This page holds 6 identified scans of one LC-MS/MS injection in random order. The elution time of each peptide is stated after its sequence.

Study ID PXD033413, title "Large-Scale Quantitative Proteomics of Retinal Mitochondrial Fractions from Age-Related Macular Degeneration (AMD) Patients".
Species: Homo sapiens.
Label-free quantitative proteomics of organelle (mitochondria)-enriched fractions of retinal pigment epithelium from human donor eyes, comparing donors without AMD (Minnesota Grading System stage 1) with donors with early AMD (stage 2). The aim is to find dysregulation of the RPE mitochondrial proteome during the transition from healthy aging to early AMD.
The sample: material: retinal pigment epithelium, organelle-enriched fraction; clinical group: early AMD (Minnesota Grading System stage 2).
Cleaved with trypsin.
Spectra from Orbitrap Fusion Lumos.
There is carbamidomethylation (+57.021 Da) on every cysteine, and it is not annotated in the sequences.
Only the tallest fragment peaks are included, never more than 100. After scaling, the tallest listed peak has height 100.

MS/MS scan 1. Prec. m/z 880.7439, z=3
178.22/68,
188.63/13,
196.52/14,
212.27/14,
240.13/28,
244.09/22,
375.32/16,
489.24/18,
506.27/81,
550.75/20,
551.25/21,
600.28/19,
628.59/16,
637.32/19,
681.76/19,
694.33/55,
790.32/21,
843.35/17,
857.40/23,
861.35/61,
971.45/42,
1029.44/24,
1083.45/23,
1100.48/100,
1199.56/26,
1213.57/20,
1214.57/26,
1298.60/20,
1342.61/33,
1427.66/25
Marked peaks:
1100.48 → b10+
506.27 → y4+
861.35 → b7+
694.33 → y6+
971.45 → y8+
1342.61 → y11+
240.13 → int APA
1199.56 → b11+
1214.57 → y10+ isotope
1427.66 → b13+
1029.44 → b9+
857.40 → y7+
1083.45 → b10-NH3+
244.09 → int EN
790.32 → b6+
551.25 → b10++ isotope
1213.57 → y10+
1298.60 → b12+
550.75 → b10++
600.28 → b11++
637.32 → y5+
489.24 → y4-NH3+
843.35 → b7-H2O+
Potential peptides:
- HYMTEQAPAAVVELENYGMPFSR (99%)
Eluted at 121.1 min

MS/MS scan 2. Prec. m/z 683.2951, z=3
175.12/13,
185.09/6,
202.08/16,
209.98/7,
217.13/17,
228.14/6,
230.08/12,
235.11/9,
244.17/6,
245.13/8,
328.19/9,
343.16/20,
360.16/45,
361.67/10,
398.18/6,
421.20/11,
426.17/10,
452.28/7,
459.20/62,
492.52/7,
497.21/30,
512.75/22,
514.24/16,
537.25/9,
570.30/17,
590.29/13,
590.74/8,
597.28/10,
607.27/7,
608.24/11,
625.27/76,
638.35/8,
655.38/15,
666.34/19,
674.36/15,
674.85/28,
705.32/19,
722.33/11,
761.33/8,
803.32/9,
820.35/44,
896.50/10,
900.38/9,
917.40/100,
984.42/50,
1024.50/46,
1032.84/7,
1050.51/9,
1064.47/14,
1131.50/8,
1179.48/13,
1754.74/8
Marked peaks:
917.40 → y8+
625.27 → b6+
459.20 → y8++
984.42 → b9+
360.16 → int PFD
820.35 → y7+
497.21 → b5+
705.32 → y6+
217.13 → int PF-CO
202.08 → b2+
1064.47 → y9+
1179.48 → y10+
590.29 → y5+
230.08 → int DN
608.24 → b6-NH3+
722.33 → b7+
426.17 → b4+
361.67 → b7++
597.28 → a6+
803.32 → y7-NH3+
900.38 → y8-NH3+
1131.50 → b10+
245.13 → int PF
607.27 → b6-H2O+
Potential peptides:
- SNSHAQPFDFPDDNQNSK (99%)
Eluted at 43.5 min

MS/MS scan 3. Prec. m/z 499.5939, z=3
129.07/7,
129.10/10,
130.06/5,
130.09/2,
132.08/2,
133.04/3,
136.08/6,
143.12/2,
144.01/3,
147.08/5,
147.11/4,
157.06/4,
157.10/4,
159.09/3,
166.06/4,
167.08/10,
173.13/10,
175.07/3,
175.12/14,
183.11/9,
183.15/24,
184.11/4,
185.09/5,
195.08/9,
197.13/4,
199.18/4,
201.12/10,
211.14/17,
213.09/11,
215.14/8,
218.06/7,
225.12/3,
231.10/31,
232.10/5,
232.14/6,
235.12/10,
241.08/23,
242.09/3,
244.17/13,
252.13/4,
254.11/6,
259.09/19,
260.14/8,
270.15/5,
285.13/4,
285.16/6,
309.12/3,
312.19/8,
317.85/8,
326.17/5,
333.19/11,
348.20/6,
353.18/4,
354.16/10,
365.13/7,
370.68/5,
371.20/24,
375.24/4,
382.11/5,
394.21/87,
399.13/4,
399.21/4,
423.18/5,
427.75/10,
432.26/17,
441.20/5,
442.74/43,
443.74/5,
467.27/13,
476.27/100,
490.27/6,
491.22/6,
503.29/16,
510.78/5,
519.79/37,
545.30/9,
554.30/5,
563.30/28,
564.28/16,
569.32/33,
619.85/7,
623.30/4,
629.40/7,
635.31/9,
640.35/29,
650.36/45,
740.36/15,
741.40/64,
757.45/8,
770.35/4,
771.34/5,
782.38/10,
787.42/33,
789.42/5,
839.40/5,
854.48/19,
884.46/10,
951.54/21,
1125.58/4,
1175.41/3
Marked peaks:
476.27 → y9++
741.40 → y7+
519.79 → y10++
569.32 → y5+
231.10 → a2+
640.35 → y6+
563.30 → y11++
183.15 → int PL-CO
371.20 → y7++
241.08 → b2-H2O+
951.54 → y9+
854.48 → y8+
259.09 → b2+
211.14 → int PL
432.26 → y4+
175.12 → y1+
467.27 → y9-H2O++
333.19 → y3+
167.08 → int SP-H2O
201.12 → int LS
354.16 → b3-H2O+
427.75 → y8++
173.13 → int LS-CO
183.11 → int LS-H2O
312.19 → int PLT
215.14 → int LT
619.85 → y12++
285.16 → y5++
232.14 → y2+
510.78 → y10-H2O++
441.20 → b4-H2O+
554.30 → y11-H2O++
185.09 → int SP
147.08 → int SS-CO
157.10 → int SP-CO
197.13 → int LT-H2O
157.06 → int SS-H2O
175.07 → int SS
Potential peptides:
- EELSSPLTAHVTGR (99%)
Eluted at 47.1 min

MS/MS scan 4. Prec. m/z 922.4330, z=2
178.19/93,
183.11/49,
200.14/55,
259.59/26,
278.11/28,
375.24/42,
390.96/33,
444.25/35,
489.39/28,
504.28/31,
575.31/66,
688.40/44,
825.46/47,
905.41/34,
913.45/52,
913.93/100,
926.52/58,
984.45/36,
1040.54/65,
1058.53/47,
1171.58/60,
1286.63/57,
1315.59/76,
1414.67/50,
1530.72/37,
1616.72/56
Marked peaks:
913.93 → precursor-NH3++
575.31 → y5+
1040.54 → y9+
1171.58 → y10+
926.52 → y8+
1286.63 → y11+
1616.72 → y14+
200.14 → a2+
1414.67 → y12+
825.46 → y7+
688.40 → y6+
375.24 → y3+
504.28 → y4+
Potential peptides:
- QVSDQDMNTHLAEISR (99%)
Eluted at 42.6 min

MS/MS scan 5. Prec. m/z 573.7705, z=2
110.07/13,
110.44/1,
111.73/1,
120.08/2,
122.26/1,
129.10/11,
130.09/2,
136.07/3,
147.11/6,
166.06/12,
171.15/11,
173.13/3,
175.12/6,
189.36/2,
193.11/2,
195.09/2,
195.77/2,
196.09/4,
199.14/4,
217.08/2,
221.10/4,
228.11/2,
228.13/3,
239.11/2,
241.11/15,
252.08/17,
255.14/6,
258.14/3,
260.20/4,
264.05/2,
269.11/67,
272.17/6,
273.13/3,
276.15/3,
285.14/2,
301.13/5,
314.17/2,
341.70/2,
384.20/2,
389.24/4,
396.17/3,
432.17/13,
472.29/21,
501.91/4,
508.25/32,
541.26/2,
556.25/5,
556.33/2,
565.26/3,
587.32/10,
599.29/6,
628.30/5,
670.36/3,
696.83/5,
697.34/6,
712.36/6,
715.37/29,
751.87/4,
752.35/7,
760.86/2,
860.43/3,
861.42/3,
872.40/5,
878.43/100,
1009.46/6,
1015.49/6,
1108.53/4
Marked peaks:
878.43 → y7+
269.11 → b2+
508.25 → y8++
715.37 → y6+
472.29 → y4+
241.11 → a2+
110.07 → imm. H
432.17 → b3+
587.32 → y5+
272.17 → y2+
1015.49 → y8+
255.14 → y2-NH3+
175.12 → y1+
301.13 → int HY
565.26 → precursor-NH3++
228.13 → y4-NH3++
136.07 → imm. Y
273.13 → int HY-CO
860.43 → y7-H2O+
Potential peptides:
- MHYQDSLPR (99%)
Eluted at 28.9 min

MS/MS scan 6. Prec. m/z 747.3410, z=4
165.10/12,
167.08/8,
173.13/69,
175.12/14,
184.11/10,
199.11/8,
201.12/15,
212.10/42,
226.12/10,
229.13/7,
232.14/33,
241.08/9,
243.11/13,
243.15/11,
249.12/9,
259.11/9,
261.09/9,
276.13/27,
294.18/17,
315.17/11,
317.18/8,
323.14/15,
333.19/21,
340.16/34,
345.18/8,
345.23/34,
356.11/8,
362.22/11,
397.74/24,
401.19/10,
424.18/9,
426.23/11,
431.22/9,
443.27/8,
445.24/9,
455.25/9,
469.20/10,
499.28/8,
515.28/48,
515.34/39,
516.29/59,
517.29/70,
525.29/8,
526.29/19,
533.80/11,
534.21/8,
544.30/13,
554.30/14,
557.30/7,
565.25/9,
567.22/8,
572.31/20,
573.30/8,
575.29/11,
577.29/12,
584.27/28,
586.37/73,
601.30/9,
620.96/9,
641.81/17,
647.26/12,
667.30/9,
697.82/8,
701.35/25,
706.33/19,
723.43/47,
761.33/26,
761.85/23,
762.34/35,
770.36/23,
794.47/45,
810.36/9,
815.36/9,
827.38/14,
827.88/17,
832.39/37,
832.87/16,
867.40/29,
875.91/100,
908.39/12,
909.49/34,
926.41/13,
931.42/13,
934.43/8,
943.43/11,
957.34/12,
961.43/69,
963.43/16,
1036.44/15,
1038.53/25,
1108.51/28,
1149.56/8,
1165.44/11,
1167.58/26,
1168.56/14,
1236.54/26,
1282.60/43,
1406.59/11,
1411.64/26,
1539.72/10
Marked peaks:
875.91 → y16++
586.37 → y6+
173.13 → a2+
961.43 → b8+
723.43 → y7+
794.47 → y8+
1282.60 → y12+
212.10 → int PN
515.34 → y5+
832.39 → b7+
762.34 → y14-NH3++ isotope
340.16 → int QPN
909.49 → y9+
345.23 → y3+
232.14 → y2+
867.40 → y16-NH3++
1108.51 → b9+
584.27 → y16+++
276.13 → int FQ
1167.58 → y11+
1236.54 → b10+
1411.64 → y13+
1038.53 → y10+
701.35 → b6+
397.74 → y8++
761.85 → y14-NH3++
770.36 → y14++
572.31 → b5+
706.33 → y13++
641.81 → y12++
827.88 → y15++ isotope
201.12 → b2+
175.12 → y1+
554.30 → b5-H2O+
827.38 → y15++
931.42 → y17-NH3++
243.11 → int NQ
943.43 → b8-H2O+
315.17 → b3+
362.22 → y7++
575.29 → y11-H2O++
243.15 → int NK
426.23 → b4-NH3+
226.12 → int QP
1539.72 → y14+
469.20 → int PNQE
184.11 → int PN-CO
455.25 → y9++
261.09 → int EM
667.30 → b11++
815.36 → b7-NH3+
1149.56 → y11-H2O+
443.27 → b4+
697.82 → y13-NH3++
Potential peptides:
- SLNKEEMEFQPNQEDEEDAHAGIIGR (99%)
Eluted at 58.4 min